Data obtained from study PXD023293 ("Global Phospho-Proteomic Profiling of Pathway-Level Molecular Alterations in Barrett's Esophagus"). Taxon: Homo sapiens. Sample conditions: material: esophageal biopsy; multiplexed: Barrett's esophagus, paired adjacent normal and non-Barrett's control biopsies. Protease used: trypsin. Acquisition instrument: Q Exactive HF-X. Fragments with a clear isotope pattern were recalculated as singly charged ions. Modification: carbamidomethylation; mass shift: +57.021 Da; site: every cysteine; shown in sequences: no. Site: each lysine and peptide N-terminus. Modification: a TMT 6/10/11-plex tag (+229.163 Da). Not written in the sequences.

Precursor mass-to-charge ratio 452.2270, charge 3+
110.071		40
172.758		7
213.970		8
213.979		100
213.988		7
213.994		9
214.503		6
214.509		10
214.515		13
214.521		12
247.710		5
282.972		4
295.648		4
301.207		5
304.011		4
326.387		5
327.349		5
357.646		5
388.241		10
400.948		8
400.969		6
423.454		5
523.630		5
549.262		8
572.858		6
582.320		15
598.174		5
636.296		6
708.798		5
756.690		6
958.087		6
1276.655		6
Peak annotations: Imm-H 110.071, b1 301.207, b2 388.241, y5 549.262, b4 582.320, y6 636.296
Proposed sequence: ASHGHSAESSR
Conf.: secure, 99%
Explained intensity: 25% | Cleavages seen: 5 of 10 | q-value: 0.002 | Protein: Filaggrin (FLG, P20930) | Location: 1641-1651 | Protein's organism: Homo sapiens | Precursor neutral mass: 1353.659 Da | Order not fixed by the main ion series: H3-G4, A7-R11